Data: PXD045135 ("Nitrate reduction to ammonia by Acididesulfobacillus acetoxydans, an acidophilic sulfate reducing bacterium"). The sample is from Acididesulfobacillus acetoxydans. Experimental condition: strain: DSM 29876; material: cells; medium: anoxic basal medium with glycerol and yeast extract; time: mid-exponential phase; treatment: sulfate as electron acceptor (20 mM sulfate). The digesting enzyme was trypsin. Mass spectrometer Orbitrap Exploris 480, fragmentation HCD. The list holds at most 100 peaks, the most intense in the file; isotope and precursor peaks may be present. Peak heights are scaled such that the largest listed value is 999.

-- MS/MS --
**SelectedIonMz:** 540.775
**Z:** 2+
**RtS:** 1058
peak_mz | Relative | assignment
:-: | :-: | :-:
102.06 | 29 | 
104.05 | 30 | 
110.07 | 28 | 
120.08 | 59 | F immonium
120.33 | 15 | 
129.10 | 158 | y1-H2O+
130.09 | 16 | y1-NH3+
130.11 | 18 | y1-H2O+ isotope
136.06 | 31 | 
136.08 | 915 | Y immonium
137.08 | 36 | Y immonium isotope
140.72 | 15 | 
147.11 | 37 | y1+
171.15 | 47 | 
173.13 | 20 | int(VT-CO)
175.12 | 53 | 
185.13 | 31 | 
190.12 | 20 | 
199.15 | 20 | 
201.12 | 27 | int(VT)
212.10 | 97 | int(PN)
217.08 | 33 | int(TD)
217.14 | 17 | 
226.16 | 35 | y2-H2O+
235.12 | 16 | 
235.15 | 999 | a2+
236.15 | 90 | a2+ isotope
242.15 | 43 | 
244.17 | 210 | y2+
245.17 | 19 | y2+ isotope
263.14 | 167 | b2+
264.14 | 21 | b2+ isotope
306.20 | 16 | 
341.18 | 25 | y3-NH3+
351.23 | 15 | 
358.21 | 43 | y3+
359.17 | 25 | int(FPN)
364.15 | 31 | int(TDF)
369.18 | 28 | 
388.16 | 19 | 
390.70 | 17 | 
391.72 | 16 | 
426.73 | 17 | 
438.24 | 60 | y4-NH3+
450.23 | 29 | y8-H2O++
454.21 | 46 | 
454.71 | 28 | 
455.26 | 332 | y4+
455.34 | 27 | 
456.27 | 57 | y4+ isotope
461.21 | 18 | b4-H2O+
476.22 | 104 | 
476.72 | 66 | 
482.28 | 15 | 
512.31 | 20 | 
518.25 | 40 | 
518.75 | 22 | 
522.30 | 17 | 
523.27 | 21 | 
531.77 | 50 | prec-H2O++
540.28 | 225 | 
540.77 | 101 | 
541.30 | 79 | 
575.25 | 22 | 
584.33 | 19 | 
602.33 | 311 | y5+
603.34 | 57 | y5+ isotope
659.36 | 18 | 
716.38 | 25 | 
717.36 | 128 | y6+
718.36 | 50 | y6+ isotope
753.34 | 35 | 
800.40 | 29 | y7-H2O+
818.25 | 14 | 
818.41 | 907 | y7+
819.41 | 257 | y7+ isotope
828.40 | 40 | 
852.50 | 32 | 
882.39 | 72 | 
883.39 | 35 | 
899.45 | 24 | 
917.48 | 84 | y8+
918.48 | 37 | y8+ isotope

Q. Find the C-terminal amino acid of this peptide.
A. Lysine, written K.

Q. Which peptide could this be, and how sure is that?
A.
- YVTDFPNPK - 99%

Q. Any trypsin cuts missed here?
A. Missed cleavages: none.